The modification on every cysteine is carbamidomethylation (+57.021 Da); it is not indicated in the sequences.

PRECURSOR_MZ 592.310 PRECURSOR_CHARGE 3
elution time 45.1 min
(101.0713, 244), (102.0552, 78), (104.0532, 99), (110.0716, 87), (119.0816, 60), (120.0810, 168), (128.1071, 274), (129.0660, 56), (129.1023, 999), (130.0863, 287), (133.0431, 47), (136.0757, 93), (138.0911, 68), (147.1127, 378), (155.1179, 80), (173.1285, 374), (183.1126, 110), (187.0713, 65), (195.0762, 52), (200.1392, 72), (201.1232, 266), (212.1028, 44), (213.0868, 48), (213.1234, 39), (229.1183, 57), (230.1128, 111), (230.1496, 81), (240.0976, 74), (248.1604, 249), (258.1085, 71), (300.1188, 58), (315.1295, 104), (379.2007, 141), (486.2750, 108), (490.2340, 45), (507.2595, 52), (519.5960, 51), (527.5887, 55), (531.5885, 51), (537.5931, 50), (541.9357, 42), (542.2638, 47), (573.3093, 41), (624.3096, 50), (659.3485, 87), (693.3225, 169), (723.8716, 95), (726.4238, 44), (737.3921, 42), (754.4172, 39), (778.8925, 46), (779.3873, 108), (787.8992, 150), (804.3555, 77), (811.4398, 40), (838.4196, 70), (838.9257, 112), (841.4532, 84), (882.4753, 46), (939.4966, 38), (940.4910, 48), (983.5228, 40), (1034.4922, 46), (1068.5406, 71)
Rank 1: VTQELRNIQGEQMTK
Estimated probability: 0.99
Formula: C73H127N23O26S
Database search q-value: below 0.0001
Source protein: F-BAR and double SH3 domains protein 2 (Fchsd2, Q3USJ8)
Organism: Mus musculus
Order not fixed by the main ion series: L5-N7, I8-Q9, G10-E11
Ion assignments: 101.0713 [immonium Q] | 102.0552 [immonium E] | 104.0532 [immonium M] | 129.1023 [y1-18] | 130.0863 [y1-17] | 147.1127 [y1] | 173.1285 [a2] | 183.1126 [b2-18] | 187.0713 [internal-GE] | 201.1232 [b2] | 212.1028 [internal-TQ-18] | 230.1128 [internal-TQ] | 230.1496 [y2-18] | 240.0976 [internal-QE-18] | 248.1604 [y2] | 258.1085 [internal-QE] | 315.1295 [internal-QGE] | 379.2007 [y3] | 490.2340 [y4-17] | 507.2595 [y4] | 659.3485 [y11^2] | 693.3225 [y6] | 723.8716 [y12^2] | 778.8925 [y13-18^2] | 779.3873 [y13-17^2] | 787.8992 [y13^2] | 804.3555 [y7-17] | 838.4196 [y14^2] | 838.9257 [y14^2 13C] | 841.4532 [b7]

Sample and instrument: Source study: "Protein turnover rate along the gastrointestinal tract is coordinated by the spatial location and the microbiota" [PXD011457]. This one is from Mus musculus. Sample details: fraction: SAX fraction pH 11. The protease here was trypsin. Peptide fragmentation: HCD.